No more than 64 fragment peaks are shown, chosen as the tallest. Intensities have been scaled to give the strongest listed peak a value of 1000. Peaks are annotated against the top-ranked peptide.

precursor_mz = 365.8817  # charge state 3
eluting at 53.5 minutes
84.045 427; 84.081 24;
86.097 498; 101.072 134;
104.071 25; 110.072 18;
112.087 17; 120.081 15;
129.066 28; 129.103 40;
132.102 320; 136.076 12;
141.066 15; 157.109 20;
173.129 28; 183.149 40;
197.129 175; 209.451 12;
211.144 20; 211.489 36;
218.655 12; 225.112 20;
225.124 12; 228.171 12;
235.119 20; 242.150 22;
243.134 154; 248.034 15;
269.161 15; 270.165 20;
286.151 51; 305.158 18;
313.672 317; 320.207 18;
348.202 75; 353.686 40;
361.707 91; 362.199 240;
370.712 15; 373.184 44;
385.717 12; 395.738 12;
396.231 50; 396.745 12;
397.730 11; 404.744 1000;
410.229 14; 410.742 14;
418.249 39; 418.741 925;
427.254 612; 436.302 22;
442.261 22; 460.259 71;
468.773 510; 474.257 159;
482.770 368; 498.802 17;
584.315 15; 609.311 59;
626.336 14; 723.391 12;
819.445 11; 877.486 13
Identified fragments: 132.102 is y1 +L, 286.151 is b2 +RE, 373.184 is b3 +S, 626.336 is b5 +PR, 313.672 is b5++, 723.391 is b6 +P, 362.199 is b6++, 418.741 is b7++ +L, 482.770 is b8++ +Q, 242.150 is y2-H2O, 243.134 is y2-NH3, 609.311 is b5-NH3, 305.158 is b5-NH3++, 353.686 is b6-NH3++, 819.445 is b7-NH3, 410.229 is b7-NH3++, 474.257 is b8-NH3++, 183.149 is internal PL-CO, 211.144 is internal PL, 84.045 is Imm-E-H2O, 86.097 is Imm-L/I, 101.072 is Imm-Q, 112.087 is Imm-R-NH3
Call: RESPRPLQL (confidence 0.99)
Modifications: none | Chemical formula: C47H82N16O14 | Theoretical neutral mass: 1094.6196 Da | Error: +3.3 ppm | Explained intensity: 55% | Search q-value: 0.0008 | Source protein: La-related protein 1 (LARP1, Q6PKG0) | Protein positions: 73-81 | Taxon: Homo sapiens | Neutral mass: 1094.623 Da

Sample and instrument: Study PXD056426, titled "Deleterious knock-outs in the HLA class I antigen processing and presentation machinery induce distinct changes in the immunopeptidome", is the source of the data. Derived from Homo sapiens. Sample conditions: strain: HAP1; material: cultured cells; extract: HLA class I immunopeptides (W6/32 immunoprecipitation). The samples were not digested with a protease. For these measurements the instrument was Q Exactive HF and fragmentation was done by HCD.